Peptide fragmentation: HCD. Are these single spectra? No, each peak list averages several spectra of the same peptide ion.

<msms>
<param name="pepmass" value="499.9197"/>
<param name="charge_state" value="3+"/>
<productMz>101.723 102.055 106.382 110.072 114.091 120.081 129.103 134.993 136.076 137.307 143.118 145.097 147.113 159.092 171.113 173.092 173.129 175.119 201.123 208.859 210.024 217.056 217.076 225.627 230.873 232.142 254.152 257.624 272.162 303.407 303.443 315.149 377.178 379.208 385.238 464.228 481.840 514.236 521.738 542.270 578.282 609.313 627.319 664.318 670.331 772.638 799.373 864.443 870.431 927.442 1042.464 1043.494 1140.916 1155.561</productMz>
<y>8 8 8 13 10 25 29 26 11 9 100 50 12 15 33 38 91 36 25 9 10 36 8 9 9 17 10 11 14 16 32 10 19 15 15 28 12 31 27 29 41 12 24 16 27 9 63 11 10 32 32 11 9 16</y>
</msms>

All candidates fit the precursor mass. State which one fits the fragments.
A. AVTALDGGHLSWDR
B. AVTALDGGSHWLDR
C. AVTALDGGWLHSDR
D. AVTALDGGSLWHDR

Option C: AVTALDGGWLHSDR.

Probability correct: 0.99
Fragment ions: 175.119 = y1+; 377.178 = y3+; 514.236 = y4+; 257.624 = y4++; 627.319 = y5+; 870.431 = y7+; 927.442 = y8+; 464.228 = y8++; 1042.464 = y9+; 521.738 = y9++; 1155.561 = y10+; 578.282 = y10++; 664.318 = y12++; 171.113 = b2+; 272.162 = b3+; 609.313 = y5-H2O+; 254.152 = b3-H2O+; 143.118 = a2+; 145.097 = internal TA-CO; 173.092 = internal TA; 173.129 = internal VT-CO; 201.123 = internal VT; 110.072 = imm(H); 159.092 = imm(W)